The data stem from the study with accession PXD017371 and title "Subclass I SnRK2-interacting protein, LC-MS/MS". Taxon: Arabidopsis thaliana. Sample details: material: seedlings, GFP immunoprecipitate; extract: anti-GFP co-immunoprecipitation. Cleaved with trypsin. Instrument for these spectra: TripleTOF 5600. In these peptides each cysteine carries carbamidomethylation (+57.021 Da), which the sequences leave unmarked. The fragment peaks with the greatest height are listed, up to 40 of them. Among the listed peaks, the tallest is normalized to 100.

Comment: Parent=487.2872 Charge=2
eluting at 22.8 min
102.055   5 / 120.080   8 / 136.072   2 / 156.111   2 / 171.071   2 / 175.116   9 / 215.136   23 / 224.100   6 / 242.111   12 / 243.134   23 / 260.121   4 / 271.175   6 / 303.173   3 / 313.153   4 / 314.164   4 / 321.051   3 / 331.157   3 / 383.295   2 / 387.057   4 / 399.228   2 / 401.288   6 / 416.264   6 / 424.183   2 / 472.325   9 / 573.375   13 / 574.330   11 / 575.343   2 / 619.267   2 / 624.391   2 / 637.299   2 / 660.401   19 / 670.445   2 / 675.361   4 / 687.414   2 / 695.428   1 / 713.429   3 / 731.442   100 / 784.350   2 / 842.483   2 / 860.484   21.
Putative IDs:
1. LEASTALLR: 99%
Elemental formula: C42H76N12O14; Theoretical neutral mass: 972.5604 Da; Error: -0.6 ppm; Backbone bonds with an ion: 6 of 8; Residues whose order the peaks leave open: L7-R9
Identified fragments: 731.442 y7 | 243.134 b2 | 860.484 y8 | 660.401 y6 | 573.375 y5 | 472.325 y4 | 401.288 y3 | 271.175 y2-NH3 | 102.055 Imm-E | 713.429 y7-H2O